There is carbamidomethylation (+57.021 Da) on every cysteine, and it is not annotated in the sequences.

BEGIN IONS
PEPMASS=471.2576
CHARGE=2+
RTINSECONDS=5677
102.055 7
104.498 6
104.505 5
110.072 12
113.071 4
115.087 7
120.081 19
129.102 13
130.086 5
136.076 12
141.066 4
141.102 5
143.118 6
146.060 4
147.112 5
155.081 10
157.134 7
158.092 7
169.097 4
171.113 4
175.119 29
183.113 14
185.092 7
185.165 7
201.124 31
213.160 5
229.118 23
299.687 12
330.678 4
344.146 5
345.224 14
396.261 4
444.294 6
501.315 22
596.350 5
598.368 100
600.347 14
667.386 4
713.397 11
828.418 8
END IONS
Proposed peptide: LDDPGVGLR, probability 99%
Mods: none; Molecular formula: C40H68N12O14; Monoisotopic mass: 940.4978 Da; Precursor mass error: +3.0 ppm; Matched intensity: 61%; Bond coverage: 7 of 8; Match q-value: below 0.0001; Protein's organism: Bordetella bronchiseptica; Order not shown by the fragments: G7-L8
What each peak is: 143.12 internal GL-CO | 155.08 internal PG | 158.09 y1-NH3 | 171.11 internal GL | 175.12 y1 | 201.12 a2 | 229.12 b2 | 299.69 y6^2 | 344.15 b3 | 345.22 y3 | 444.29 y4 | 501.32 y5 | 598.37 y6 | 713.40 y7 | 828.42 y8

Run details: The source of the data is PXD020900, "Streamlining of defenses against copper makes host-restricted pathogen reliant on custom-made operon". Origin (species): Bordetella bronchiseptica. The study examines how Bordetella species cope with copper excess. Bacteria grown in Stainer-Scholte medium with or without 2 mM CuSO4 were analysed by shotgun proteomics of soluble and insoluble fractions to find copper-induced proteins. Sample conditions: material: cells; medium: Stainer-Scholte medium. Proteolytic enzyme: trypsin. Analysis was carried out on Q Exactive.